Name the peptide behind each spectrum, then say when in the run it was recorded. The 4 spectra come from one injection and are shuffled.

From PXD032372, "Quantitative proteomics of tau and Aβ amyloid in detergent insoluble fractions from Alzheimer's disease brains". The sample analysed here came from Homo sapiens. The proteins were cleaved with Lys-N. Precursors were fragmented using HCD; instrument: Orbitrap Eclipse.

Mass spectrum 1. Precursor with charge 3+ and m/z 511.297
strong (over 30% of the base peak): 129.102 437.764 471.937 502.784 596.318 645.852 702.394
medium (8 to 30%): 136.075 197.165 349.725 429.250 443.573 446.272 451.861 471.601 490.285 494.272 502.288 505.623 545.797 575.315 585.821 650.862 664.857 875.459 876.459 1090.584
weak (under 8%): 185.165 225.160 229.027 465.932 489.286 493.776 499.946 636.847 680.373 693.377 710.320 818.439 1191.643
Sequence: KLVTSKGDKELRTG
P(correct): 99%
Assignments: [(446.272, "y4"), (575.315, "y5 +E"), (818.439, "y7 +DK"), (875.459, "y8 +G"), (502.288, "y9^2+ +K"), (1090.584, "y10 +S"), (545.797, "y10^2+"), (1191.643, "y11 +T"), (596.318, "y11^2+"), (645.852, "y12^2+ +V"), (702.394, "y13^2+ +L"), (429.250, "y4-17"), (636.847, "y12-18^2+"), (225.160, "b2-17"), (505.623, "precursor-17^3+"), (876.459, "y8 iso1")]
tR = 19.7 min

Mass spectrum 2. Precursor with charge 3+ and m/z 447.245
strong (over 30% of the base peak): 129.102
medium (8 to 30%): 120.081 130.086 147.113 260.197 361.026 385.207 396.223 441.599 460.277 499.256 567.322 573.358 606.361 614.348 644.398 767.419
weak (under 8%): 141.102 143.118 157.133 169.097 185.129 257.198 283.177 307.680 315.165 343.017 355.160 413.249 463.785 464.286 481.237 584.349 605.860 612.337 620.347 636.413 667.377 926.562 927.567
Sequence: KADPSLNPEQLK
P(correct): 99%
Assignments: [(147.113, "y1 +K"), (260.197, "y2 +L"), (614.348, "y5 +PEQ"), (307.680, "y5^2+"), (315.165, "b3 +KAD"), (499.256, "b5 +PS"), (612.337, "b6 +L"), (129.102, "y1-18"), (130.086, "y1-17"), (481.237, "b5-18"), (355.160, "int PEQ")]
Probable second peptide in the scan: KGLNPGKAIAEIK, 3+, precursor 446.94. Ions: b4 413.249, y4 460.277, b6 567.322, y5 573.358, y6 644.398
tR = 37.5 min

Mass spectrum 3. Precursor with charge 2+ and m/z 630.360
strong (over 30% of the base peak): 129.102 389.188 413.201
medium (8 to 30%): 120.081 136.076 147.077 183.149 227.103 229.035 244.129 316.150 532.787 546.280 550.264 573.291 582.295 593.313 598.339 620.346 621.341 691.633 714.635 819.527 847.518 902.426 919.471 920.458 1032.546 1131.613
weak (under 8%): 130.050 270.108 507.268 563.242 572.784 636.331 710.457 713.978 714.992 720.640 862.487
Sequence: KVLANLAHPPAE
P(correct): 99%
Assignments: [(316.150, "y3 +PAE"), (413.201, "y4 +P"), (550.264, "y5 +H"), (919.471, "y9"), (1032.546, "y10 +L"), (1131.613, "y11 +V"), (710.457, "b7"), (847.518, "b8 +H"), (130.050, "y1-18"), (902.426, "y9-17")]
tR = 40.2 min

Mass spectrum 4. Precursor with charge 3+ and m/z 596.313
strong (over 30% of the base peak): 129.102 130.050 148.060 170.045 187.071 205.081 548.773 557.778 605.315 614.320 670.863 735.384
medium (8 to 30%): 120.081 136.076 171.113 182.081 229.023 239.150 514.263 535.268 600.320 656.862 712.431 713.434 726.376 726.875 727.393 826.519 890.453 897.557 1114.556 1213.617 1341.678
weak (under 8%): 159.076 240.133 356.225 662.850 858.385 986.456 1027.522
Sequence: KQVEELYHSLLELGE
P(correct): 99%
Assignments: [(148.060, "y1 +E"), (205.081, "y2 +G"), (356.225, "b3 +KQV"), (614.320, "b5 +EE"), (727.393, "b6 +L"), (890.453, "b7 +Y"), (1027.522, "b8 +H"), (514.263, "b8^2+"), (1114.556, "b9 +S"), (557.778, "b9^2+"), (670.863, "b11^2+ +LL"), (735.384, "b12^2+ +E"), (130.050, "y1-18"), (187.071, "y2-18"), (239.150, "b2-18"), (240.133, "b2-17"), (120.081, "b2-18^2+"), (548.773, "b9-18^2+"), (605.315, "b10-18^2+"), (726.376, "b12-18^2+"), (726.875, "b12-17^2+"), (171.113, "int LG"), (136.076, "Imm-Y")]
tR = 86.9 min